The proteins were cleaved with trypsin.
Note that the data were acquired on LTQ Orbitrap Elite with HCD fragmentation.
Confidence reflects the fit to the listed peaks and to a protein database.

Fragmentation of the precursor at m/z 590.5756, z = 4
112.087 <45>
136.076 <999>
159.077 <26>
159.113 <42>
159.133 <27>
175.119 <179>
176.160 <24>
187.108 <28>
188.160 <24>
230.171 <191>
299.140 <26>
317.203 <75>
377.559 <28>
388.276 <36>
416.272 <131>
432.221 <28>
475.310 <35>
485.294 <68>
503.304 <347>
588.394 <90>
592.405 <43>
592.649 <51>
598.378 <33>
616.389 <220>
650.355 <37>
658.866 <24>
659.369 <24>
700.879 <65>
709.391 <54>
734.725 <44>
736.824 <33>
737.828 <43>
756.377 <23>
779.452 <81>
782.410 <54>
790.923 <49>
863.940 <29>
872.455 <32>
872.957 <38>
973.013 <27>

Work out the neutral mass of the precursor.
Subtract 1.00728 from the m/z and multiply the result by 4: 2358.273 Da.

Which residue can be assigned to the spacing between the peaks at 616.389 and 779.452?
They sit 163.063 apart, and that matches tyrosine (Y) (residue mass 163.063).

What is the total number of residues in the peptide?
Peptide length = 16 residues.

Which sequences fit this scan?
[TMT6plex]-SVSLYYTGEK[TMT6plex]GQRQER
Estimated probability: 99%

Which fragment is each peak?
112.09 imm R-NH3; 136.08 imm Y; 159.08 internal-TG; 159.11 internal-VS-CO; 175.12 y1; 187.11 internal-VS; 230.17 cleaved tag; 317.20 b1; 377.56 y7+++; 388.28 a2; 416.27 b2; 432.22 y3; 475.31 a3; 485.29 b3-H2O; 503.30 b3; 588.39 a4; 598.38 b4-H2O; 616.39 b4; 650.36 y9-NH3++; 658.87 y9++; 659.37 y9++ isotope; 700.88 y10-NH3++; 709.39 y10++; 756.38 y6-NH3; 779.45 b5; 782.41 y11-NH3++; 790.92 y11++; 863.94 y12-NH3++; 872.46 y12++; 872.96 y12++ isotope

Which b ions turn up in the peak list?
b1, b2, b3, b4 and b5.